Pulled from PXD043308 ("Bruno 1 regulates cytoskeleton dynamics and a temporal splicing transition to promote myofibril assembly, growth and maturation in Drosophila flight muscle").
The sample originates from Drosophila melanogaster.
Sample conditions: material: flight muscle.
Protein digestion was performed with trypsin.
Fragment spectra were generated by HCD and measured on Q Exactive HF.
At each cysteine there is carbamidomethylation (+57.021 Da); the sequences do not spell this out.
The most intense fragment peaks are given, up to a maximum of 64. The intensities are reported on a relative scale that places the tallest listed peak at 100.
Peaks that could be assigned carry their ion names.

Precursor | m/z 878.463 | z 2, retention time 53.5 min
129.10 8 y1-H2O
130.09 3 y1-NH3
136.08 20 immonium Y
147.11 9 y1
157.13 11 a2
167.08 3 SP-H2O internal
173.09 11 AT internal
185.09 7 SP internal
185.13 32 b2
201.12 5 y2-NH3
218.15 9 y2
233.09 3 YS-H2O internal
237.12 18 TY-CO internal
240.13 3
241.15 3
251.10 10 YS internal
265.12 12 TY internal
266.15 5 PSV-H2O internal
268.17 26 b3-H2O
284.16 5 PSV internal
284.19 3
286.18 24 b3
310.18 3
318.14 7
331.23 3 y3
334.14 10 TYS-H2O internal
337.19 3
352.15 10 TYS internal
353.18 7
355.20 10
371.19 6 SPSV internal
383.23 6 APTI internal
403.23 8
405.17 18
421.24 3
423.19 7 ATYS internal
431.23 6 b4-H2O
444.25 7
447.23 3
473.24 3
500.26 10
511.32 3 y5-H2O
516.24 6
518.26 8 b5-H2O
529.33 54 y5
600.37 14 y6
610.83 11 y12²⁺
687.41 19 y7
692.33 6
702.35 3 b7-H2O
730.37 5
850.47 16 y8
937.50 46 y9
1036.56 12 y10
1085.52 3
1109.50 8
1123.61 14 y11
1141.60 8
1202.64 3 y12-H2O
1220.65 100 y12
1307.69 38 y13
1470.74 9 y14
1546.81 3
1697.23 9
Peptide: IATYSPSVSYSAPTIAK (0.99)
Calculated mass: 1754.9091 Da; Intensity explained: 81%; Backbone bonds with an ion: 14 of 16; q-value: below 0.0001; Protein: Cuticular protein 76Bd, isoform C (Cpr76Bd, M9PFX4); Species: Drosophila melanogaster; Precursor neutral mass: 1754.911 Da; Order taken from the database: I1-A2, P13-T14